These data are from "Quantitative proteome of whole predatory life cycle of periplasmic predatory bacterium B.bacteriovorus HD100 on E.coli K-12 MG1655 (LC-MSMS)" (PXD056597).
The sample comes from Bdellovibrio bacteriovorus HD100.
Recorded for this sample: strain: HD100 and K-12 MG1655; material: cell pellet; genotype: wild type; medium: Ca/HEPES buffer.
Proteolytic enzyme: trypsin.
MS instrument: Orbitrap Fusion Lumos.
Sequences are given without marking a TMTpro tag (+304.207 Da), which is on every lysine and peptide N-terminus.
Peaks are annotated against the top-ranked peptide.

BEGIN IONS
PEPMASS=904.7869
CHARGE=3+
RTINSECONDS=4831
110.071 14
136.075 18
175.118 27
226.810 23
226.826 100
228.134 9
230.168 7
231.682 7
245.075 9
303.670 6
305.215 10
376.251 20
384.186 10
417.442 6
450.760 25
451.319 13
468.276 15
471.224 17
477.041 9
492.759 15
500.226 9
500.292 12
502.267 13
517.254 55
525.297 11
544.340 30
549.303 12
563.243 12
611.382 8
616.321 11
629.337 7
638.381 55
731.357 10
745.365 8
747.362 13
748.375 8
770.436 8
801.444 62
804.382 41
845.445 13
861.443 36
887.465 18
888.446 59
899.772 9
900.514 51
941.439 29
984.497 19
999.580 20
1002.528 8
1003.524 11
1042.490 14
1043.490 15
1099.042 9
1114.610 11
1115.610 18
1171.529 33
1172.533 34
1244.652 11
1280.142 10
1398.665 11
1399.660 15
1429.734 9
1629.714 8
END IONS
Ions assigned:
m/z 110.071: imm(H)
m/z 136.075: imm(Y)
m/z 175.118: y1
m/z 228.134: int(NI)
m/z 245.075: int(DE)
m/z 305.215: intact tag
m/z 468.276: b1
m/z 471.224: y8++
m/z 500.226: y4-NH3
m/z 517.254: y4
m/z 525.297: b2
m/z 616.321: y5
m/z 638.381: b3
m/z 747.362: y6
m/z 801.444: b4
m/z 804.382: y7
m/z 900.514: b5
m/z 941.439: y8
m/z 999.580: b6
m/z 1042.490: y9
m/z 1043.490: y9 13C
m/z 1114.610: b7
m/z 1171.529: y10
m/z 1172.533: y10 13C
m/z 1398.665: y12
m/z 1399.660: y12 13C
Interpretation: YGLYVVDEANIETHGMVPMNR - 0.99
PTMs: only the fixed ones; Chemical formula: C113[13C]7H187N29[15N]2O36S2; Theoretical neutral mass: 2711.3372 Da; Precursor mass error: +0.6 ppm; Bonds covered: 16 of 20; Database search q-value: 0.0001; Source protein: Beta-galactosidase (lacZ, P00722); Protein's organism: Escherichia coli; Observed mass: 2711.339 Da